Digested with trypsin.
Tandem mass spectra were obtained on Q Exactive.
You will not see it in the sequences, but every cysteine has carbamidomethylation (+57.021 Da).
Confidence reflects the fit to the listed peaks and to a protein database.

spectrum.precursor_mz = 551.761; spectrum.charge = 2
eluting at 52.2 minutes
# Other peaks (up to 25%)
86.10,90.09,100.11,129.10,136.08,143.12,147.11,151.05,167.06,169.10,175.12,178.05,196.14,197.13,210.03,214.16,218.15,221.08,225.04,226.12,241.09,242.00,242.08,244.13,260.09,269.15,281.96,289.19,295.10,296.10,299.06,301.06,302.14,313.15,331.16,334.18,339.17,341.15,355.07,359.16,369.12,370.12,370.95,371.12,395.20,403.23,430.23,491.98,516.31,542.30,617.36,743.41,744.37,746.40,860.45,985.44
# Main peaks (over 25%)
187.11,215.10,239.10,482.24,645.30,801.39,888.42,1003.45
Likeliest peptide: VDSGVYSGYR (confident, 99%)
Matched intensity: 54%
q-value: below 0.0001
Peaks accounted for: y1 = 175.12 | y3 = 395.20 | y4 = 482.24 | y5 = 645.30 | y6 = 744.37 | y7 = 801.39 | y8 = 888.42 | y9 = 1003.45 | b2 = 215.10 | b3 = 302.14 | b4 = 359.16 | y9-H2O = 985.44 | b4-H2O = 341.15 | a2 = 187.11 | a4 = 331.16 | internal SGV-H2O = 226.12 | internal DSG-H2O = 242.08 | internal SGV = 244.13 | internal DSG = 260.09 | imm Y = 136.08